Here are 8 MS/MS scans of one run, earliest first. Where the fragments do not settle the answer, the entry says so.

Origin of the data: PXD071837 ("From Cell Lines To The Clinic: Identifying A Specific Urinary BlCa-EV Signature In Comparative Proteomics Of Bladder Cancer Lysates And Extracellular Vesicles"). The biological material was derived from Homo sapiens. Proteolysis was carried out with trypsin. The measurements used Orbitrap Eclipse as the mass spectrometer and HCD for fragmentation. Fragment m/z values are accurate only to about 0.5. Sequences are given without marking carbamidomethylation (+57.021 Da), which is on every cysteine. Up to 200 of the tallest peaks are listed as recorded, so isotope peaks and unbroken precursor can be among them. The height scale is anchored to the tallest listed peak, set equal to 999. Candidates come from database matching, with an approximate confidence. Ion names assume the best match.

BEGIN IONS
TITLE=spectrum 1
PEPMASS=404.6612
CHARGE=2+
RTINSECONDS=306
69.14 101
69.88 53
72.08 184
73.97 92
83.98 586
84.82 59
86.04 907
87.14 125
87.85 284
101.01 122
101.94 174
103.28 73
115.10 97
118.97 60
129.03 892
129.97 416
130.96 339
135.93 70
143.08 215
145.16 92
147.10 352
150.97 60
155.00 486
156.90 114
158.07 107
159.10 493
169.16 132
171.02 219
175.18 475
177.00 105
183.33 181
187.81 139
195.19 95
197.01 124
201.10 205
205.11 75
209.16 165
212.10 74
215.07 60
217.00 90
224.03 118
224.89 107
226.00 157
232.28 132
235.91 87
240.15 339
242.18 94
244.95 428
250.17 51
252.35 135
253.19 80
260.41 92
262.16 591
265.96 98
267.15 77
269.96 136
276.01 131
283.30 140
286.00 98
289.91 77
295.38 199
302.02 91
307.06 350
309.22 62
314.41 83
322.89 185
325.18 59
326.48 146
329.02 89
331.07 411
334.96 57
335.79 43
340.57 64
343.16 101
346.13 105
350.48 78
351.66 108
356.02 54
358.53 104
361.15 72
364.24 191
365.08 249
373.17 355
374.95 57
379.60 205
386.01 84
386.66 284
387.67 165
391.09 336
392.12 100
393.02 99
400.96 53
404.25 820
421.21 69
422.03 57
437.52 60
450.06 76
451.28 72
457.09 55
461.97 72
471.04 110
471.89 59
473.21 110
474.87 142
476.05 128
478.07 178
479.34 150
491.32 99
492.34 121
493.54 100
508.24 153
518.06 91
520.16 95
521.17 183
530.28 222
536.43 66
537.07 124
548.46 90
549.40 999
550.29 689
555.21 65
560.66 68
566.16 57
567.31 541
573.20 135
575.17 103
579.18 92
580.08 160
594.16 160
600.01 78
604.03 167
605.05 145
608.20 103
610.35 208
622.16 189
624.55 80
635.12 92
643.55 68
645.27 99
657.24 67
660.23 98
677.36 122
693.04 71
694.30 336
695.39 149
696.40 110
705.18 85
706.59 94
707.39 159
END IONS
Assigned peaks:
y1 147.10
y2 307.06
y3 364.24
y5 608.20
b2 201.10
y1-H2O 129.03
Peptide call: EADEGCK (90%)
Precursor mass error: +1.2 ppm | Cleavages seen: 4 of 6 | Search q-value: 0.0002 | Residues whose order the peaks leave open: E1-A2, D3-E4

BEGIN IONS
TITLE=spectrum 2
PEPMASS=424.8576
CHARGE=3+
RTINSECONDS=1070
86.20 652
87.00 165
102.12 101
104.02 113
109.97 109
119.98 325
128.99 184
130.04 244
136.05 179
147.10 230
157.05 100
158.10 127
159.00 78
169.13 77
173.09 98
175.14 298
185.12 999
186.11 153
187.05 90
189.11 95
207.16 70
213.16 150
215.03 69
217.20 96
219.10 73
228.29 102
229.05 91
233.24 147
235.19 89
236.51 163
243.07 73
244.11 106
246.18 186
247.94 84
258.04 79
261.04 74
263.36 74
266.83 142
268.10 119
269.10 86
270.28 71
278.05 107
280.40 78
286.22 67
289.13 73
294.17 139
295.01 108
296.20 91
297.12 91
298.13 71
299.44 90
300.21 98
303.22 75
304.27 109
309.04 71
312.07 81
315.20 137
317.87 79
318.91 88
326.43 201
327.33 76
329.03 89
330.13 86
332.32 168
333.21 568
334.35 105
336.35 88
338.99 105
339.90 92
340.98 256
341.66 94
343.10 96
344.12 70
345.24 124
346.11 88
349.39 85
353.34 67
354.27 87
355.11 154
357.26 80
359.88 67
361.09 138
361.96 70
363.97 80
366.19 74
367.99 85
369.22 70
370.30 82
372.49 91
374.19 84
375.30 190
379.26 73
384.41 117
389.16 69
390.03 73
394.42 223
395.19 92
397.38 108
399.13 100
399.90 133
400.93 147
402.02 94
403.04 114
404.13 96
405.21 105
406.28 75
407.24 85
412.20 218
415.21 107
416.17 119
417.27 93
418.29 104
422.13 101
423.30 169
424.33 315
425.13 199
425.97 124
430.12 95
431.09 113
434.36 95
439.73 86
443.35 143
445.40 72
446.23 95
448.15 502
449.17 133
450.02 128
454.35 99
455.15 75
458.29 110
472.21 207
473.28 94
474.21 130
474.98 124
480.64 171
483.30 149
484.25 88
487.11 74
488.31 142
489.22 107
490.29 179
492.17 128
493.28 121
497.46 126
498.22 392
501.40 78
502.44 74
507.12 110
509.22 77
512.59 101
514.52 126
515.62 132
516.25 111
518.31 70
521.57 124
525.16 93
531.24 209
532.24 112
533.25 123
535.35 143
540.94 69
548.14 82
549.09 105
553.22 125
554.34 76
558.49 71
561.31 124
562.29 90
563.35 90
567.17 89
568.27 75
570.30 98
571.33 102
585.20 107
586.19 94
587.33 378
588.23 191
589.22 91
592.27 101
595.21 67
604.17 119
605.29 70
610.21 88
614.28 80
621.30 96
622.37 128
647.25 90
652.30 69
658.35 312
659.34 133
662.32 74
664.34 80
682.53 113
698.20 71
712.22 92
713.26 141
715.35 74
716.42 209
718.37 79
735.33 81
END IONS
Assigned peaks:
y1 147.10
y2 294.17
b2 261.04
b4 472.21
M immonium 104.02
F immonium 119.98
Y immonium 136.05
Peptide call: EMNPNYTEFK (85%)
Precursor mass error: +1.4 ppm | Cleavages seen: 4 of 9 | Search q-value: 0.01 | Residues whose order the peaks leave open: E1-M2, N3-P4, N5-E8

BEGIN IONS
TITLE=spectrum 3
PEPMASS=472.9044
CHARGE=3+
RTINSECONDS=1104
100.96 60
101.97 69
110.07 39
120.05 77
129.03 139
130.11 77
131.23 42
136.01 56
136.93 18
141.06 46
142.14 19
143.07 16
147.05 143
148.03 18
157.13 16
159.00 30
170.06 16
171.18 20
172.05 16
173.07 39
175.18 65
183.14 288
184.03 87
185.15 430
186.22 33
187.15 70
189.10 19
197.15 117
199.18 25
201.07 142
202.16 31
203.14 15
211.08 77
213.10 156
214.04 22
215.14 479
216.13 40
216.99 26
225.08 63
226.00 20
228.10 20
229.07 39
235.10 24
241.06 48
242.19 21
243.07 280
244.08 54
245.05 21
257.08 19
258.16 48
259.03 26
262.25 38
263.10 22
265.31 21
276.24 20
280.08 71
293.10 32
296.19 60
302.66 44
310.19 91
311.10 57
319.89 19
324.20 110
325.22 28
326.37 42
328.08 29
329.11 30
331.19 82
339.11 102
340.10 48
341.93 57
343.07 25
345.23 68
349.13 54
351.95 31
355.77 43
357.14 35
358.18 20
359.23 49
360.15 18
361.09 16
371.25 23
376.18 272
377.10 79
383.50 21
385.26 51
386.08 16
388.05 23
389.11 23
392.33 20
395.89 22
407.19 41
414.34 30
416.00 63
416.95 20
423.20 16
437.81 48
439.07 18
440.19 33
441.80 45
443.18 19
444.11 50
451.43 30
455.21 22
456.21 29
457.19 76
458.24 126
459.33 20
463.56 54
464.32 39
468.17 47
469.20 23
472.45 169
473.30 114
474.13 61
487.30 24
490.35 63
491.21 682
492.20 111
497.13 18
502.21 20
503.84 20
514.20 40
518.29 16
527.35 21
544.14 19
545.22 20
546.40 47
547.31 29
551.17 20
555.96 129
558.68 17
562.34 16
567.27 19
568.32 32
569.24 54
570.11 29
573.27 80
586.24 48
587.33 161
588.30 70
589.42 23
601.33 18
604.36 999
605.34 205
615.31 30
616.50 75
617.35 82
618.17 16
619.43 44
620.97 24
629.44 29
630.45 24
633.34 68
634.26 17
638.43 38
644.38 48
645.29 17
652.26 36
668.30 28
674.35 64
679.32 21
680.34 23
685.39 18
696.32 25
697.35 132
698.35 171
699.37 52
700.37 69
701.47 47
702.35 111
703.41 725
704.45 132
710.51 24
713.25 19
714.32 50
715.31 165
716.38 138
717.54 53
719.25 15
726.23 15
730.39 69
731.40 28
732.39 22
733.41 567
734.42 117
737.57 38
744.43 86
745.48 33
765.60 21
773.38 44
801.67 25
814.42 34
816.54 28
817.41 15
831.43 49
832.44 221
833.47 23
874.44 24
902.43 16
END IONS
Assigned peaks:
y1 147.05
y4 490.35
y6 702.35
y7 831.43
b4 458.24
b6 586.24
b7 715.31
y1-H2O 129.03
b7-H2O 697.35
a3 331.19
y5 or y11^2+ 587.33
b4 iso1 459.33
Peptide call: NEDVGAEDPSKKK (90%)
Precursor mass error: +1.5 ppm | Cleavages seen: 5 of 12 | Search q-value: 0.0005 | Residues whose order the peaks leave open: N1-V4, G5-A6, D8-P9, S10-K12

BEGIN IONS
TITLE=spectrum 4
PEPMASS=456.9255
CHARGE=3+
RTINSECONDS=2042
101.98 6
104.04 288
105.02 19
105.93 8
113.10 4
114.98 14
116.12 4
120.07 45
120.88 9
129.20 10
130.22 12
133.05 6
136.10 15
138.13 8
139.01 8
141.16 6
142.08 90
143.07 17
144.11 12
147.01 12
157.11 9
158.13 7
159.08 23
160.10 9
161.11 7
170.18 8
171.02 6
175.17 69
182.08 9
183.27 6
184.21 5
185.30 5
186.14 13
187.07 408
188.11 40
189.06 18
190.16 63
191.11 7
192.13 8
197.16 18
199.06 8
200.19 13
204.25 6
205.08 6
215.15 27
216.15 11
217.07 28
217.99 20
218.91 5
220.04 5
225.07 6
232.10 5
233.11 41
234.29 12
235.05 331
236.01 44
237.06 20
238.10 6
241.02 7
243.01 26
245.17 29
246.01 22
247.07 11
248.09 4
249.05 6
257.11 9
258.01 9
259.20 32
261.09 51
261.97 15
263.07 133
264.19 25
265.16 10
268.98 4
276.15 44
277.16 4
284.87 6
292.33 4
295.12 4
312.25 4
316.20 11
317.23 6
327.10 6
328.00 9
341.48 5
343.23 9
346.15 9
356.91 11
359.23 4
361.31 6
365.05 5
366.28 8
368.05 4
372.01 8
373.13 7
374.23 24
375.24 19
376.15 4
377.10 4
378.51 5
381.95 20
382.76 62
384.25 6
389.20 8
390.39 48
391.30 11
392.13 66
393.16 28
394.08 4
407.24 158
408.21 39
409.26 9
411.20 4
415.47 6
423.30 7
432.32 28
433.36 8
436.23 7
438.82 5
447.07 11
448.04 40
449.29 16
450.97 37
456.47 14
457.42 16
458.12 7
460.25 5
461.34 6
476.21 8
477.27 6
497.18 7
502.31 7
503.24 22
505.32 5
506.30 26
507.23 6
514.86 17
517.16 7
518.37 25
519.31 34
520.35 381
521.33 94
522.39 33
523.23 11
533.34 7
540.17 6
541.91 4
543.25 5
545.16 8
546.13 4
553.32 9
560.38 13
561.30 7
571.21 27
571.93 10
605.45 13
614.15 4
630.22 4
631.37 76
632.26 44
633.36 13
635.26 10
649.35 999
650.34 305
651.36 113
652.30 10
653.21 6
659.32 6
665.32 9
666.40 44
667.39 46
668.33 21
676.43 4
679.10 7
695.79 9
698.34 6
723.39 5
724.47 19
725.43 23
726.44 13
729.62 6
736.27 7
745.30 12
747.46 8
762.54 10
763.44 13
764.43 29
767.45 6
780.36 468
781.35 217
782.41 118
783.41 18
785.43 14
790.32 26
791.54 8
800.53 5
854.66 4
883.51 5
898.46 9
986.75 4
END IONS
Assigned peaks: -
Peptide call: not identified

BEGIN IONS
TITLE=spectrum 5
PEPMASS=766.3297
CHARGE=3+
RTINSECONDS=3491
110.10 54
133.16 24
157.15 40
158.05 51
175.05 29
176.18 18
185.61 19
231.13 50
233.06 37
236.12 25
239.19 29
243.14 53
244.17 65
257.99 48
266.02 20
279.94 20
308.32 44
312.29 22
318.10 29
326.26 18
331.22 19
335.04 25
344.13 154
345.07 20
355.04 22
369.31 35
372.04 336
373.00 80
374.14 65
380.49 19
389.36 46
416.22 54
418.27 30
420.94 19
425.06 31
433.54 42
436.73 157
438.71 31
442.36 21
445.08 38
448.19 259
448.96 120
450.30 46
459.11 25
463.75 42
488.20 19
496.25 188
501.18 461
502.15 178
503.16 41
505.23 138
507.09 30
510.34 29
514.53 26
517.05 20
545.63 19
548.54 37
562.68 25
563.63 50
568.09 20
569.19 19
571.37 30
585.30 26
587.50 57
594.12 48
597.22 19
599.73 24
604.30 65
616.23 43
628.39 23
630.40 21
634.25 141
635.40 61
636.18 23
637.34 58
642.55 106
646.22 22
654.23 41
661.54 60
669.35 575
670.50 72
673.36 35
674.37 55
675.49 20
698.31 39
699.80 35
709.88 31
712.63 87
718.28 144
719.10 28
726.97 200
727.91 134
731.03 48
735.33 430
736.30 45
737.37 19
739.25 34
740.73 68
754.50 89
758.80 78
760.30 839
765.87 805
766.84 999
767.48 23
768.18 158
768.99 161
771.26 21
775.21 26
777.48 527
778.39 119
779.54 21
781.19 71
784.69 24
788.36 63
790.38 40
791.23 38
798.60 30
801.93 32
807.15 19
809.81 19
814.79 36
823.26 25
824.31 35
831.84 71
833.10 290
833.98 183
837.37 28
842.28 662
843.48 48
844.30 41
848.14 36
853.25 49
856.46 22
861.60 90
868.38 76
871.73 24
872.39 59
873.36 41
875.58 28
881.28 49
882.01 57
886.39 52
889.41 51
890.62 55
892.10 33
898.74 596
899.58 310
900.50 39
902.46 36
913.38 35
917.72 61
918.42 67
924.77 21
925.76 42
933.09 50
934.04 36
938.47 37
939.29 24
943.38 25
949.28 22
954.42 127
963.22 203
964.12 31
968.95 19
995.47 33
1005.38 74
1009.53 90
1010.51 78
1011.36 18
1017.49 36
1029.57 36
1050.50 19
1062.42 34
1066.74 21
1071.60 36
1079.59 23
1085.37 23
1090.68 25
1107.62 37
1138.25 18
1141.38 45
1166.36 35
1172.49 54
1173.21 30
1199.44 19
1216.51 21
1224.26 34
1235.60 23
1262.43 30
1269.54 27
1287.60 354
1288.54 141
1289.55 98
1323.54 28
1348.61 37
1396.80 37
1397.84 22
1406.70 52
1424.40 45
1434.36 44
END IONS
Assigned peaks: -
Peptide call: not identified

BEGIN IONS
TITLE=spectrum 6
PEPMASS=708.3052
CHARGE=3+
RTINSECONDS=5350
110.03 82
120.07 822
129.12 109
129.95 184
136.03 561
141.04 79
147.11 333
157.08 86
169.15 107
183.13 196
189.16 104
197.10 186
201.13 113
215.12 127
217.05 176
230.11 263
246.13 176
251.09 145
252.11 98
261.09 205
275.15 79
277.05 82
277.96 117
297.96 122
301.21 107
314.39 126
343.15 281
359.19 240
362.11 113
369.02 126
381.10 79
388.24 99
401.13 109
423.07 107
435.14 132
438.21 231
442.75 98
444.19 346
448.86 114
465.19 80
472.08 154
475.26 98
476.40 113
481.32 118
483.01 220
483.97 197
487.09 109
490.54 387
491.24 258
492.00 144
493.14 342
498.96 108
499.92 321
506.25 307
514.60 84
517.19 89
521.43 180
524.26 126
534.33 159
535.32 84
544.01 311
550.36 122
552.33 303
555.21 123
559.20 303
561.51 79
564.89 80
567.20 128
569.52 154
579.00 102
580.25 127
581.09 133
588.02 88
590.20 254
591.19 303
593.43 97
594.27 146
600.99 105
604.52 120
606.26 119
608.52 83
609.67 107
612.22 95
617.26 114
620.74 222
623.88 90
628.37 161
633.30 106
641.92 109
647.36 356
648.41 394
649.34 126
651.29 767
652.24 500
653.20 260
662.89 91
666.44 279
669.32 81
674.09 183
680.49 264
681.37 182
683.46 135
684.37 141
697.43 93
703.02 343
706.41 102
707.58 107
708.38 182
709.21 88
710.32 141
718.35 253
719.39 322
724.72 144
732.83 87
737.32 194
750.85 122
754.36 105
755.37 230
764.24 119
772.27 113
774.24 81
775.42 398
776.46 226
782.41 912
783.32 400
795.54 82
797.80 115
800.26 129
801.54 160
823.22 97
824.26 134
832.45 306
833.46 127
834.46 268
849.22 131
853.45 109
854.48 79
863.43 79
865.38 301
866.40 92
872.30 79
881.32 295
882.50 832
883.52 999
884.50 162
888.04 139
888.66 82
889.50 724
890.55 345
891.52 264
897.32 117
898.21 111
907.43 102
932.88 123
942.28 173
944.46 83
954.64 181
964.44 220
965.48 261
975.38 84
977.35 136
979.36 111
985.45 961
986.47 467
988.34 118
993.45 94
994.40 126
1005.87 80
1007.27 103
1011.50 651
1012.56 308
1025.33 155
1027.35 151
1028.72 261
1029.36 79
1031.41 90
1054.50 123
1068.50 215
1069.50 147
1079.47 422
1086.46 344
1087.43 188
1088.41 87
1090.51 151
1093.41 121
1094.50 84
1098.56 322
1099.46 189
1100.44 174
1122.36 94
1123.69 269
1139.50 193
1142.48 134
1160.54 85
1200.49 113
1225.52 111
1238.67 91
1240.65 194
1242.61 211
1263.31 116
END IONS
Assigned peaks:
y1 147.11
y4 444.19
y6 718.35
y15^2+ 881.32
y17^2+ 1011.50
b2 215.12
b3 362.11
b7 782.41
y9-H2O^2+ 561.51
y15-H2O^2+ 872.30
H immonium 110.03
F immonium 120.07
Peptide call: TLFHPVSNSCM(ox)DCNPAEK (95%)
Precursor mass error: +0.9 ppm | Cleavages seen: 7 of 17 | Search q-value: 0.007 | Residues whose order the peaks leave open: H4-S7, N8-D12, C13-N14, P15-E17

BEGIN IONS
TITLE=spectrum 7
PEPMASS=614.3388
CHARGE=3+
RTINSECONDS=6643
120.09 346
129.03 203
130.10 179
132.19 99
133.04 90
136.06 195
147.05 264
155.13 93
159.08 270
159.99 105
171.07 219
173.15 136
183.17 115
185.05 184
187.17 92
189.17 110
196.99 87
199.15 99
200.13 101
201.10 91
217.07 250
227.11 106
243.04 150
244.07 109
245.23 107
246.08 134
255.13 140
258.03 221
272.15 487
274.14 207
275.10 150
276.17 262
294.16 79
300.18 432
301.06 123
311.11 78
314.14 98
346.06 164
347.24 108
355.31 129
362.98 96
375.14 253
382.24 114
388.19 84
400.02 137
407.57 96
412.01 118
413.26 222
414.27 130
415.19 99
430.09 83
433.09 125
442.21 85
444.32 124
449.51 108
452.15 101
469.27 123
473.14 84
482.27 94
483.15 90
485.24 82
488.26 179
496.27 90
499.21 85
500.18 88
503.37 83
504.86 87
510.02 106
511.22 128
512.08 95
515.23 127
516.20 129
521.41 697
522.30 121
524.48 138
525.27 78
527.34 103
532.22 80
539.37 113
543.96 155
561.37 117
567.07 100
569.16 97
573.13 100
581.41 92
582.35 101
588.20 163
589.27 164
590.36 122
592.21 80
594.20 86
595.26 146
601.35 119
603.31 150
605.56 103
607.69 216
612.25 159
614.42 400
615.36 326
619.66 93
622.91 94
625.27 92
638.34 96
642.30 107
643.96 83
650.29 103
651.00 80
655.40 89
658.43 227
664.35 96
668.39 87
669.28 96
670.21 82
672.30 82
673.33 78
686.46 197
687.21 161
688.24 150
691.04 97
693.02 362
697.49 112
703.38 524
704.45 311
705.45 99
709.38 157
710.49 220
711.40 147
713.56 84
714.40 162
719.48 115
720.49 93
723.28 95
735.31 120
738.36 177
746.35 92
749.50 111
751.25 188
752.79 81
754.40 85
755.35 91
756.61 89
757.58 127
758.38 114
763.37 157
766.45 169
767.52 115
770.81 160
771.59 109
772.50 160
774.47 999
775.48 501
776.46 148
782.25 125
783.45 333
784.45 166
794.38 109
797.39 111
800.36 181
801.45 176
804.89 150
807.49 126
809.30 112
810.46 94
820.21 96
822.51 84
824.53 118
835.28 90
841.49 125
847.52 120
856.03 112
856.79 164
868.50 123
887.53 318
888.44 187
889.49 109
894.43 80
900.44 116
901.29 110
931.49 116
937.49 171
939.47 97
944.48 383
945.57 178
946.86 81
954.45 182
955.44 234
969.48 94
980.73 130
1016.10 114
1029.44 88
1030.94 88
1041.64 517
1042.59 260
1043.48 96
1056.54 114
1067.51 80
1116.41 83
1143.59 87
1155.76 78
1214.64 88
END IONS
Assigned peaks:
y1 147.05
y3 413.26
y7 954.45
y12^2+ 783.45
b2 276.17
b6 774.47
b7 887.53
b7^2+ 444.32
b10^2+ 658.43
W immonium 159.08
b6 iso1 775.48
b7 iso1 888.44
Peptide call: KM(ox)IKEQIEWLIEHK (90%)
Precursor mass error: +1.6 ppm | Cleavages seen: 6 of 13 | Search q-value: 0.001 | Residues whose order the peaks leave open: K1-M2, I3-Q6, E8-L10, E12-H13

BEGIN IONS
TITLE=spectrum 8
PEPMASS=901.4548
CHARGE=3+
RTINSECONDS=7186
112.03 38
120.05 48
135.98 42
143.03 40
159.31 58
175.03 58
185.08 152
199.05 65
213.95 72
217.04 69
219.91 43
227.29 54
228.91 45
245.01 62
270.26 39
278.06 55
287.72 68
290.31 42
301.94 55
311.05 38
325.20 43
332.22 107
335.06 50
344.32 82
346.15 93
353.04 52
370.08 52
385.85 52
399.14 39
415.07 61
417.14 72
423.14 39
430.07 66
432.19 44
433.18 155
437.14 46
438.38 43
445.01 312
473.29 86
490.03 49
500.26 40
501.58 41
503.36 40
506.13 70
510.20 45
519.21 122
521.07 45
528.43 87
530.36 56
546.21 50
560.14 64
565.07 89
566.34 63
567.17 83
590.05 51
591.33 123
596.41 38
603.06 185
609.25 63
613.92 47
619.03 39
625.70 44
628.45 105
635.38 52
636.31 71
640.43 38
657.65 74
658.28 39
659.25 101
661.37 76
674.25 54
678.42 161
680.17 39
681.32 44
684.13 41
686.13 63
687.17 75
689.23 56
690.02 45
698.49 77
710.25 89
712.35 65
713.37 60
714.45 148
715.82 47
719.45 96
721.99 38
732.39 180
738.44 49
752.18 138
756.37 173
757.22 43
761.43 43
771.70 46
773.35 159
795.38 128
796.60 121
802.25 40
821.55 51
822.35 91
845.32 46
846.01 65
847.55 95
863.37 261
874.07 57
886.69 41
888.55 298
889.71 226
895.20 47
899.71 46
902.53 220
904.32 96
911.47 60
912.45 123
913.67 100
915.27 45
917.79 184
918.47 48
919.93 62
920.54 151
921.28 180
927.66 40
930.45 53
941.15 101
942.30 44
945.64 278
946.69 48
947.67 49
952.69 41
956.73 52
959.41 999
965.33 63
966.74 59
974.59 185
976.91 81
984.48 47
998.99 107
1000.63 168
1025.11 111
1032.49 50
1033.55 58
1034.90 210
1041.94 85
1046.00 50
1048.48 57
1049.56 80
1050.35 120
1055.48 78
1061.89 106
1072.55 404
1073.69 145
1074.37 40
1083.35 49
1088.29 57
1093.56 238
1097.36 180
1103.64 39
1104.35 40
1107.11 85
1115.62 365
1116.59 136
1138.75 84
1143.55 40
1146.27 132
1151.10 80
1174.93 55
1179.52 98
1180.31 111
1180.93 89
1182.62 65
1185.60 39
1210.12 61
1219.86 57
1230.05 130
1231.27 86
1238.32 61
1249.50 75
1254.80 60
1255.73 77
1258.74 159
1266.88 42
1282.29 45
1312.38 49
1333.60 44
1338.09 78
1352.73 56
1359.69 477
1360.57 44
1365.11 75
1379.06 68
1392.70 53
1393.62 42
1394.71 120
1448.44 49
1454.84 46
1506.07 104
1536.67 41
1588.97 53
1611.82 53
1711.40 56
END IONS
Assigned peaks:
y5 678.42
y7 888.55
y7^2+ 445.01
y8 945.64
y8^2+ 473.29
y10^2+ 628.45
y15^2+ 920.54
y16^2+ 976.91
y19^2+ 1151.10
y20^2+ 1179.52
y21^2+ 1230.05
b2 245.01
b3 346.15
b11 1249.50
y3-H2O 433.18
b7-H2O 732.39
F immonium 120.05
y8 iso1 946.69
Peptide call: DETGAYLIDRDPTYFGPILNYLR (99%)
Precursor mass error: +1.4 ppm | Cleavages seen: 10 of 22 | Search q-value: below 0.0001 | Residues whose order the peaks leave open: D1-E2, A5-L7, D9-D11, P12-T13, Y14-F15, P17-I18, L19-R23